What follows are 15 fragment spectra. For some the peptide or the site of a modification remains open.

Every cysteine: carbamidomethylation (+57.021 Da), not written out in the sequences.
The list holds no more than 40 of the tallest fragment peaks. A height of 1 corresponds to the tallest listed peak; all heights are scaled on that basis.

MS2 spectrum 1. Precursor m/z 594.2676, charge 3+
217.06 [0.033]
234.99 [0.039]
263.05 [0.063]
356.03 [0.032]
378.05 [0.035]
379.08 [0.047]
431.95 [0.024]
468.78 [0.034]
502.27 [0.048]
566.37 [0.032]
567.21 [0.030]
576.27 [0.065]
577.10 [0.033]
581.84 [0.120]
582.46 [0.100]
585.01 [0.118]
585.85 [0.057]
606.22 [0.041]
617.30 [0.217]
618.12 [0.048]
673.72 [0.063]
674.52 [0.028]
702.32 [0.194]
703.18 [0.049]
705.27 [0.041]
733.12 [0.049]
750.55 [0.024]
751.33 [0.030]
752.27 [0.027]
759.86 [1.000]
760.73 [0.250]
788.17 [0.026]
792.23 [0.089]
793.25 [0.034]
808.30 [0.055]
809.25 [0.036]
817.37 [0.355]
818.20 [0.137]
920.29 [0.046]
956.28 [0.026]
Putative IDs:
- FDDGLTESQMLEHMK - very strong
Modifications: none
Calculated monoisotopic mass: 1779.7808 Da
Organism: Ceratopteris richardii
Assignments: 263.05 is b_2, 378.05 is b_3, 502.27 is y_8++, 617.30 is y_10++, 702.32 is y_12++, 759.86 is y_13++, 817.37 is y_14++

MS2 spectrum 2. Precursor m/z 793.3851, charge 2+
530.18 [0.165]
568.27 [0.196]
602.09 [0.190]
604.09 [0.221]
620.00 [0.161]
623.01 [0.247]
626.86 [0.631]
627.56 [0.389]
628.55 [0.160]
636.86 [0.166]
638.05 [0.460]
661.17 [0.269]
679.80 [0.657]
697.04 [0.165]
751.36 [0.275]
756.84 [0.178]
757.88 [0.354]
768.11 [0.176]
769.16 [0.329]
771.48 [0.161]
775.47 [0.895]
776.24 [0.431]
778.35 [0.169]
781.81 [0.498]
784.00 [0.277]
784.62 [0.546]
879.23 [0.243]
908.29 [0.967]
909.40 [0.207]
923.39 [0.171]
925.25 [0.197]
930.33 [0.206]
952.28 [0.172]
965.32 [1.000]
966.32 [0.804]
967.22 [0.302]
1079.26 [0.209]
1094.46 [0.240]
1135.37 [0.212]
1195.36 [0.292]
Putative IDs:
- AYNASISQLGQDYR - strong
Modifications: none
Calculated monoisotopic mass: 1584.7532 Da
Assignments: 602.09 is b_6-H2O, 620.00 is b_6, 638.05 is y_5, 751.36 is y_6, 757.88 is y_13++, 784.62 is prec-H2O++, 879.23 is y_7, 930.33 is b_9-H2O, 966.32 is y_8, 967.22 is y_8 13C, 1079.26 is y_9

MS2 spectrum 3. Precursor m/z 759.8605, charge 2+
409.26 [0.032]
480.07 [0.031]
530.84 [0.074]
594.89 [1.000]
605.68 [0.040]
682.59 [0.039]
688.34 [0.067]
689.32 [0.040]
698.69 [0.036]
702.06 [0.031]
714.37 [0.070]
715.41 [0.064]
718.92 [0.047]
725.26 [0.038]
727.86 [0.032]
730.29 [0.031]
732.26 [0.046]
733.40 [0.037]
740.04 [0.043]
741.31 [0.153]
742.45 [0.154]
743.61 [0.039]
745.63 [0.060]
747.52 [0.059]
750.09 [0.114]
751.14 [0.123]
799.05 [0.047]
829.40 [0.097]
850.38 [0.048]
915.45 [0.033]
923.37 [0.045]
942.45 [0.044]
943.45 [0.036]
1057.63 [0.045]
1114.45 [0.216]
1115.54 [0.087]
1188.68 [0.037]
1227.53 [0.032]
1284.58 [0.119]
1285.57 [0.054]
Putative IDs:
- SM[Oxidation]GLGDLDFSAVYK - very strong
Modifications: oxidation on M2
Calculated monoisotopic mass: 1517.7072 Da
Organism: Ceratopteris richardii
Assignments: 409.26 is y_3, 714.37 is y_6, 751.14 is prec-H2O++, 829.40 is y_7, 942.45 is y_8, 1057.63 is y_9, 1114.45 is y_10, 1115.54 is y_10 13C, 1227.53 is y_11, 1284.58 is y_12, 1285.57 is y_12 13C

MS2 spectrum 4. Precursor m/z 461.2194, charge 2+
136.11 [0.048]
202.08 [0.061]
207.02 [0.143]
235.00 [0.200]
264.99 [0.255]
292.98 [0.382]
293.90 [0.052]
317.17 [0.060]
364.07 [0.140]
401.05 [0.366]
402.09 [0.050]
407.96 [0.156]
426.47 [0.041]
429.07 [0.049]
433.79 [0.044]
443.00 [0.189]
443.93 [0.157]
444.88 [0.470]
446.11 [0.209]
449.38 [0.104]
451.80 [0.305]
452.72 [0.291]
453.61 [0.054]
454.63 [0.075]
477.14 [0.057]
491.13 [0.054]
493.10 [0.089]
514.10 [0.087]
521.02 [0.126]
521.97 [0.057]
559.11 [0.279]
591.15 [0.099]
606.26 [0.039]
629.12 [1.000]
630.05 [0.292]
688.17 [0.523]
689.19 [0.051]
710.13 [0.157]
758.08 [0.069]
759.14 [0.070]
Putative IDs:
- YEDLPER - strong
Modifications: none
Calculated monoisotopic mass: 920.4240 Da
Organism: Ceratopteris richardii
Assignments: 264.99 is a_2, 292.98 is b_2, 401.05 is y_3, 402.09 is y_3 13C, 407.96 is b_3, 451.80 is prec-H2O++, 493.10 is a_4, 514.10 is y_4, 521.02 is b_4, 521.97 is b_4 13C, 629.12 is y_5, 630.05 is y_5 13C, 758.08 is y_6

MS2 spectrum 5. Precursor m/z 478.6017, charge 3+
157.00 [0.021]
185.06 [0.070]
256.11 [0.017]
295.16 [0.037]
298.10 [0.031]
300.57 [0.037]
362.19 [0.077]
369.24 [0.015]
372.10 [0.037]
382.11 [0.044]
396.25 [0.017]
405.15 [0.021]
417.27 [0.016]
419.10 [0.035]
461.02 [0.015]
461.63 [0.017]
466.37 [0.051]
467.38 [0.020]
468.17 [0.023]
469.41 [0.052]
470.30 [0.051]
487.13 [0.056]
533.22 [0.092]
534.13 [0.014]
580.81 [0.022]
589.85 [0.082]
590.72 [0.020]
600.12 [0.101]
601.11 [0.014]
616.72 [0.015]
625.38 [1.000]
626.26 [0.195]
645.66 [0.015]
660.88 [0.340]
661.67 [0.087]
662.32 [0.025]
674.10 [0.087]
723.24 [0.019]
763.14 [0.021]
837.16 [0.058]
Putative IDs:
- IAALIQHEWQPK - strong
Modifications: none
Calculated monoisotopic mass: 1432.7827 Da
Assignments: 157.00 is a_2, 185.06 is b_2, 372.10 is y_3, 533.22 is y_8++, 580.81 is y_9-H2O++, 589.85 is y_9++, 625.38 is y_10++, 660.88 is y_11++

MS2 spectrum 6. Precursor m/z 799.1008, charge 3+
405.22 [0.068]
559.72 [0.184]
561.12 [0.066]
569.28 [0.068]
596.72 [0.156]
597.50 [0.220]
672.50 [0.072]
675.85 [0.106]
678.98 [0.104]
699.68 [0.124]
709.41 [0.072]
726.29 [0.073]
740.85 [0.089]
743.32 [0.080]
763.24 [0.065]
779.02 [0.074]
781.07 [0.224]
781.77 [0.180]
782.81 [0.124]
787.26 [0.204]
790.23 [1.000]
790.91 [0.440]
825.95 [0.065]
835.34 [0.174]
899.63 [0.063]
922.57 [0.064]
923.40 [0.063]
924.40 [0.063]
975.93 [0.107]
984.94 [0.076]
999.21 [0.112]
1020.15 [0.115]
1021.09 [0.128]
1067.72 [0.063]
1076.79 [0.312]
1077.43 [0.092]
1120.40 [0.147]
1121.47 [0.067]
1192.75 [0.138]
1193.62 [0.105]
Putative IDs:
- LIGAGDAAQNPELFTTSPALAIPK - weak
Assignments: 569.28 is b_12++, 699.68 is b_14++, 709.41 is y_7, 740.85 is b_15-H2O++, 743.32 is y_14++, 790.91 is y_15-H2O++, 899.63 is y_17++, 1020.15 is b_21++, 1021.09 is y_20++, 1067.72 is b_22-H2O++, 1076.79 is b_22++

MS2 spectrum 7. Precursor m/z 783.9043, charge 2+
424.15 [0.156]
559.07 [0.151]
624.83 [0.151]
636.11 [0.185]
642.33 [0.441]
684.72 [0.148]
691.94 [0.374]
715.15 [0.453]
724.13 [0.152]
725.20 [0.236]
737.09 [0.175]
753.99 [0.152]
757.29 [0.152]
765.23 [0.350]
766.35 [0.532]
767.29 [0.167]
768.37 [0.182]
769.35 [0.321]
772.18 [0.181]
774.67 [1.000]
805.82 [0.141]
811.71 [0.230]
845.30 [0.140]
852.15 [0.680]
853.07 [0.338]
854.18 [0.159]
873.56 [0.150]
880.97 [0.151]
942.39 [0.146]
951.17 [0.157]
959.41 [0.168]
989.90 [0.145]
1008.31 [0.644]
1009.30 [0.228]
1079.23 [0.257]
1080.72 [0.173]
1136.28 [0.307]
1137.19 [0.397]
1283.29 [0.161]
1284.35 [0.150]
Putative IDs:
- IAVFGAGVDTSATETK - very strong
Modifications: none
Calculated monoisotopic mass: 1565.7937 Da
Organism: Ceratopteris richardii
Assignments: 559.07 is b_6, 636.11 is y_6, 642.33 is y_13++, 691.94 is y_14++, 715.15 is b_8, 737.09 is y_7, 774.67 is prec-H2O++, 852.15 is y_8, 853.07 is y_8 13C, 951.17 is y_9, 1008.31 is y_10, 1009.30 is y_10 13C, 1079.23 is y_11, 1136.28 is y_12, 1283.29 is y_13, 1284.35 is y_13 13C

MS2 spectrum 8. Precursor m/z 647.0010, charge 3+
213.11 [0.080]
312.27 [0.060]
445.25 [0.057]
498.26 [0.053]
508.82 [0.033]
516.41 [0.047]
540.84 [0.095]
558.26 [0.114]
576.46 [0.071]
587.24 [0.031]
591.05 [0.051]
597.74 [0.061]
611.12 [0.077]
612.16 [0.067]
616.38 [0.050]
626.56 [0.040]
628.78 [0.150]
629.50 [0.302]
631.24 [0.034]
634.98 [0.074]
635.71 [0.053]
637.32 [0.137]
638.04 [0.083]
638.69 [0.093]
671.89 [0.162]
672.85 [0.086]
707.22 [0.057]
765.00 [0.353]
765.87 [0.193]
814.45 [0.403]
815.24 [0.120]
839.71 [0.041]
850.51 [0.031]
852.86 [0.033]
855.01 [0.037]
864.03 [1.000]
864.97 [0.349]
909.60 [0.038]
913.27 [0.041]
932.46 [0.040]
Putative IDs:
- IVVVDAPLPGSSNDDERR - strong
Modifications: none
Calculated monoisotopic mass: 1937.9807 Da
Organism: Ceratopteris richardii
Assignments: 213.11 is b_2, 312.27 is b_3, 616.38 is b_13-H2O++, 671.89 is y_12++, 765.00 is y_14++, 814.45 is y_15++, 864.03 is y_16++

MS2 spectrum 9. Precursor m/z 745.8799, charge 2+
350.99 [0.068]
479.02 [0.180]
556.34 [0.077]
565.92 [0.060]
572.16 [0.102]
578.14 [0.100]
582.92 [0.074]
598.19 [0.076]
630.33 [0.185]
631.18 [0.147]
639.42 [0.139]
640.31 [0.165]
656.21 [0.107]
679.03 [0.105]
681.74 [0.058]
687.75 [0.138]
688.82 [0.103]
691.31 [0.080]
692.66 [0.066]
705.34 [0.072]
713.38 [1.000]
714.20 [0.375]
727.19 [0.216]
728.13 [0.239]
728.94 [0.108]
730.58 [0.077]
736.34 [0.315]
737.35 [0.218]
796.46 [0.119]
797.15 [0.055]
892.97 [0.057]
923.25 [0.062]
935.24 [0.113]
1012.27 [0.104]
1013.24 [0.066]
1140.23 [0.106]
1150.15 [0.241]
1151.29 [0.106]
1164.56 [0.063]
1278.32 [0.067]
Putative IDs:
- VLQSQDELVQGM[Oxidation]K - strong
Modifications: oxidation on M12
Calculated monoisotopic mass: 1489.7446 Da
Organism: Ceratopteris richardii
Assignments: 350.99 is y_3, 479.02 is y_4, 556.34 is b_5, 578.14 is y_5, 691.31 is y_6, 935.24 is y_8, 1012.27 is b_9, 1013.24 is b_9 13C, 1140.23 is b_10, 1150.15 is y_10, 1151.29 is y_10 13C, 1278.32 is y_11

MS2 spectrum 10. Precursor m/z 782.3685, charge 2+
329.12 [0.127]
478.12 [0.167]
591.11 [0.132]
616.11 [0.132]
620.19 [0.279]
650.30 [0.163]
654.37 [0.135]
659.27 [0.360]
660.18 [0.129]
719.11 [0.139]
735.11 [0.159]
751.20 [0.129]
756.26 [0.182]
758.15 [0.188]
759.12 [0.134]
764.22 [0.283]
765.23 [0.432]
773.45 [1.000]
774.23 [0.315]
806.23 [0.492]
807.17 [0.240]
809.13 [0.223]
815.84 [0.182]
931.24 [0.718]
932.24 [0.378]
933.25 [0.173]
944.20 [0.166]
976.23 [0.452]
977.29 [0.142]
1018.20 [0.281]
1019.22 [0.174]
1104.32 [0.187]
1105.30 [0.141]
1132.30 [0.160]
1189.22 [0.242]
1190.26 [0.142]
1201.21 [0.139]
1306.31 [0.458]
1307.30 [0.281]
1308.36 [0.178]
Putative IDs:
- WASDQGLSQLDESK - very strong
Modifications: none
Calculated monoisotopic mass: 1562.7213 Da
Organism: Ceratopteris richardii
Assignments: 478.12 is y_4, 591.11 is y_5, 719.11 is y_6, 758.15 is b_7, 773.45 is prec-H2O++, 806.23 is y_7, 807.17 is y_7 13C, 976.23 is y_9, 977.29 is y_9 13C, 1104.32 is y_10, 1105.30 is y_10 13C, 1306.31 is y_12, 1307.30 is y_12 13C

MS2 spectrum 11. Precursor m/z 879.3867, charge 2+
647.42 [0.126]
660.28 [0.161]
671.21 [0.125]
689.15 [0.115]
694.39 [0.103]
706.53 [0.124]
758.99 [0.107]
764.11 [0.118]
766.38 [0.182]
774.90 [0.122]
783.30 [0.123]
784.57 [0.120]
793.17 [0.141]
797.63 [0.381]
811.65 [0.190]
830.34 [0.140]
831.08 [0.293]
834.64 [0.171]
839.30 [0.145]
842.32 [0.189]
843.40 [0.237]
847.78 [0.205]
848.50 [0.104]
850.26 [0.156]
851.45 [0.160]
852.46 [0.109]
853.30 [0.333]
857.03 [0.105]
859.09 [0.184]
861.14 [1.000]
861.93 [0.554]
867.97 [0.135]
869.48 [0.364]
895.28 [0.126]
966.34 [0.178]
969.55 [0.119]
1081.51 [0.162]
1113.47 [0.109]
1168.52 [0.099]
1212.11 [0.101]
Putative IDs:
- TNFENADLSDTLM[Oxidation]DR - strong
Modifications: oxidation on M13
Calculated monoisotopic mass: 1756.7574 Da
Organism: Ceratopteris richardii
Assignments: 660.28 is b_6-NH3, 766.38 is y_6, 853.30 is y_7, 966.34 is y_8, 1081.51 is y_9

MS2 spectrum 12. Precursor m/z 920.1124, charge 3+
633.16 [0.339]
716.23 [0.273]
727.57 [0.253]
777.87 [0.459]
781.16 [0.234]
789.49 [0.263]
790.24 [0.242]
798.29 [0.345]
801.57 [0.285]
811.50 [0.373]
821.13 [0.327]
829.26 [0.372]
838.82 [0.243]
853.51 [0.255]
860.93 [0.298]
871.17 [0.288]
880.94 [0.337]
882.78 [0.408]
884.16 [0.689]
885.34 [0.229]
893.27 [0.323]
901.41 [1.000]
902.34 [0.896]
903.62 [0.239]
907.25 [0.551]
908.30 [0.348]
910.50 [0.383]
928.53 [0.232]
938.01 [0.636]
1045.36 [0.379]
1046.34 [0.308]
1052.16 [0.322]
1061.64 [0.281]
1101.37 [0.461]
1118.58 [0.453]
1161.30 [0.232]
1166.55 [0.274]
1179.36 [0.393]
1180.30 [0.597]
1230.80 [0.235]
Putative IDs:
- NAIQLENTPAQDGNLGQM[Oxidation]ITEIEDK - strong
Modifications: oxidation on M18
Calculated monoisotopic mass: 2757.3127 Da
Organism: Ceratopteris richardii
Assignments: 633.16 is y_5, 716.23 is y_6-H2O, 789.49 is y_14++, 853.51 is y_15++, 882.78 is b_17++, 884.16 is b_8, 885.34 is b_8 13C, 938.01 is y_17++, 1045.36 is y_19++, 1052.16 is b_10, 1161.30 is y_10-H2O, 1166.55 is y_21++, 1179.36 is y_10, 1180.30 is b_11, 1230.80 is y_22++

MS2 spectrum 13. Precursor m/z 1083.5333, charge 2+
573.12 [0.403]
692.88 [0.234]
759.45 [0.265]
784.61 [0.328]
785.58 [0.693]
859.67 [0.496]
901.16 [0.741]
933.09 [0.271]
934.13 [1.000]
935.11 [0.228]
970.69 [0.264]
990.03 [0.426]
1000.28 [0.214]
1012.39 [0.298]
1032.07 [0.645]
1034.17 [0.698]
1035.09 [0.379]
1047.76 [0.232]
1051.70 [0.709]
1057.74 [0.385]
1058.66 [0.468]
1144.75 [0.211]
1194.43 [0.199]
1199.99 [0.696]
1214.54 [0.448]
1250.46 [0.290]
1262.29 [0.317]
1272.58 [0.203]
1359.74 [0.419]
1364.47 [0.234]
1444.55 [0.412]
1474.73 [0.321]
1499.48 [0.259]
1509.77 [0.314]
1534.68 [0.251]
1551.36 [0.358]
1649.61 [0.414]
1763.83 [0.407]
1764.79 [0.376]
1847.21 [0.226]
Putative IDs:
- TSLTDGM[Oxidation]DDASSALQNIVLAK - strong
Modifications: oxidation on M7
Calculated monoisotopic mass: 2165.0522 Da
Organism: Ceratopteris richardii
Assignments: 785.58 is y_7, 933.09 is y_18++, 1214.54 is y_12, 1250.46 is b_13-H2O, 1444.55 is y_14, 1509.77 is b_15, 1763.83 is y_17, 1764.79 is y_17 13C

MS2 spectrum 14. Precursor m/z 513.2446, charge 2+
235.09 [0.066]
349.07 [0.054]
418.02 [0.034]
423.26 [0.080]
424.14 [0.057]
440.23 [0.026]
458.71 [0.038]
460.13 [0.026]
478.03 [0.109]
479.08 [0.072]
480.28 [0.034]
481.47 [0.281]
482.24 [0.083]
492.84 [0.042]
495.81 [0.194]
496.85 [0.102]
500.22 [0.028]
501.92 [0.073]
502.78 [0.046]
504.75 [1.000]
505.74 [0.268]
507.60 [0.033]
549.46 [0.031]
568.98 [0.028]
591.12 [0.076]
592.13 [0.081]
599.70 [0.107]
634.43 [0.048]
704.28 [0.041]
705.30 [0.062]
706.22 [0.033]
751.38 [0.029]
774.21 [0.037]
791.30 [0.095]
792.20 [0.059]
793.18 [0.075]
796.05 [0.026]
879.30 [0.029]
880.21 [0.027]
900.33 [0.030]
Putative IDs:
- M[Oxidation]SSLIESDK - very strong
Modifications: oxidation on M1
Calculated monoisotopic mass: 1024.4747 Da
Organism: Ceratopteris richardii
Assignments: 235.09 is b_2, 349.07 is y_3, 460.13 is y_4-H2O, 478.03 is y_4, 591.12 is y_5, 704.28 is y_6, 774.21 is y_7-NH3, 791.30 is y_7, 792.20 is y_7 13C, 879.30 is b_8

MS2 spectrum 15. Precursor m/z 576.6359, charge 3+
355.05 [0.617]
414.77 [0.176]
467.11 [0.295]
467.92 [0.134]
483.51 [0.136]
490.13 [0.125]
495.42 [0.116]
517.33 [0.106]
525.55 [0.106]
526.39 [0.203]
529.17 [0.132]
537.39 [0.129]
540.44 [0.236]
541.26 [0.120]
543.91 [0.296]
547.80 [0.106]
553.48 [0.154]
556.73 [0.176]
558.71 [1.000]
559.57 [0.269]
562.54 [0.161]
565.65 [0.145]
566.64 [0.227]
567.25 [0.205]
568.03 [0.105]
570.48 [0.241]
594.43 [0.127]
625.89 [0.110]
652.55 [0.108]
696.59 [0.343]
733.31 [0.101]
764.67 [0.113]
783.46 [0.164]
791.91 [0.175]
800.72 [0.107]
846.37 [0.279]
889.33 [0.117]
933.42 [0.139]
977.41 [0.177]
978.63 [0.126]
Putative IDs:
- KAGAVVIGVSGDSSESHK - strong
Modifications: none
Calculated monoisotopic mass: 1726.8850 Da
Organism: Ceratopteris richardii
Assignments: 467.11 is y_9++, 526.39 is b_6, 562.54 is b_13-H2O++, 696.59 is b_8, 800.72 is y_17++, 846.37 is y_8, 933.42 is y_9

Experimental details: The analysed material came from Ceratopteris richardii. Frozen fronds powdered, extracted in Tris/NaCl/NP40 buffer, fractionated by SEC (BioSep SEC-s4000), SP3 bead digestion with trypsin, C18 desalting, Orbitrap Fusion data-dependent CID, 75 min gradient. Digestion: trypsin. The peptides were measured on Orbitrap Fusion. The fragment scans are low resolution (about ±0.5 m/z).